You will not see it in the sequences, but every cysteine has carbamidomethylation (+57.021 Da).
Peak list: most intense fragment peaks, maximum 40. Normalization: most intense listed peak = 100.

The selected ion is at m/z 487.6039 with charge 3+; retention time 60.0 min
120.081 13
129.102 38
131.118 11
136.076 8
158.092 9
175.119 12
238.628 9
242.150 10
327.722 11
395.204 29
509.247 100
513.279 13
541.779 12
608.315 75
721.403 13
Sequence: LQK(+114.04)QQLVNGYR (confident)
Mods: a diglycine remnant of ubiquitin on K3 | Cleavages seen: 6 of 10 | Protein: Chondroitin sulfate synthase 2 (CHPF, Q8IZ52) | Position in protein: 443-453 | Neutral mass: 1459.790 Da
Fragment matches:
| m/z | ion |
|---|---|
| 175.119 | y1 |
| 395.204 | y3 |
| 509.247 | y4 |
| 608.315 | y5 |
| 721.403 | y6 |
| 242.150 | b2 |
| 158.092 | y1-NH3 |
| 136.076 | immonium Y |

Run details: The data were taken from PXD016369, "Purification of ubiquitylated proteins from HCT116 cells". This sample is of Homo sapiens origin. Sample details: strain: HCT116; material: cells; health: colon carcinoma; treatment: untreated; dose: 0 M; time: 0 min; extract: di-Gly peptide enrichment of TUBE-captured ubiquitylated proteins. Proteins were subjected to digestion with trypsin. Acquisition instrument: Q Exactive.